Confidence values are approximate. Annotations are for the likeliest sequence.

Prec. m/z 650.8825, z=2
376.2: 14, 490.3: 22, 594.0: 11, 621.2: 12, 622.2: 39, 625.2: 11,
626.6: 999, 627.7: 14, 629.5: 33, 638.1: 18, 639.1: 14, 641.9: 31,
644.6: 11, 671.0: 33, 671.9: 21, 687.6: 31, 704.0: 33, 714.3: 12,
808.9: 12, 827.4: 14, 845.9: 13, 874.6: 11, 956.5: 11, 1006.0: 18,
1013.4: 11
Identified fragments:
641.9 precursor-H2O^2
First choice: (tmt)-DQLQLWIR [strong]
Molecular formula: C57[13C]4H98N15[15N]O15; Calculated mass: 1299.7502 Da; Precursor mass error: +0.2 ppm; Intensity explained: 2%; Protein match: Torsin-1A (TOR1A, O14656); Precursor neutral mass: 1299.750 Da

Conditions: The sample under study is from Homo sapiens. Digestion: trypsin. Instrument used: Orbitrap Fusion. Fragmentation used: CID. Fragments were measured at unit resolution, so match them within 0.5 m/z.